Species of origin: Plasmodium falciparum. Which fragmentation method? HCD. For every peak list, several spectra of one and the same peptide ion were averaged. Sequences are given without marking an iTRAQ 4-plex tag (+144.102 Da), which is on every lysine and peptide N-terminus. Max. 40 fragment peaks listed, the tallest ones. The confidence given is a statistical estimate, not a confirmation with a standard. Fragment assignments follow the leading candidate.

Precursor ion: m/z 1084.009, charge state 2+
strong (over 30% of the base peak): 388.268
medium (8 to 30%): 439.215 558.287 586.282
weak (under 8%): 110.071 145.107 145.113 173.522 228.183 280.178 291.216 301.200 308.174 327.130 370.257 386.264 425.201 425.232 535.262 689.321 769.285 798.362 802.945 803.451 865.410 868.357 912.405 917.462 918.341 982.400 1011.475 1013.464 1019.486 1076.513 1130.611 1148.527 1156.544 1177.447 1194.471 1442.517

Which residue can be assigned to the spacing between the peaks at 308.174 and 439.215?
That is a gap of 131.041, so it matches methionine (M) (residue mass 131.040).

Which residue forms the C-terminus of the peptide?
Lysine, written K.

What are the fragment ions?
ion	m/z
y1 +K	291.216
y2 +P	388.268
y9	1019.486
y10 +H	1156.544
b1 +Y	308.174
b2 +M	439.215
b3 +F	586.282
b5 +PD	798.362
b6 +N	912.405
b7 +V	1011.475
b8 +H	1148.527
y2-H2O	370.257
a1	280.178
a3	558.287
int. PDN	327.130
imm(H)	110.071
intact tag	145.107

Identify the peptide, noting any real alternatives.
YMFPDNVHSNNSGGDPK - very high

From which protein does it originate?
Falcilysin (FLN, Q76NL8), residues 262 to 278.

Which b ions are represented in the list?
b1, b2, b3, b5, b6, b7 and b8.

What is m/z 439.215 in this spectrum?
The signal at m/z 439.215 is annotated b2: the first 2 residues (YM), charge 1+.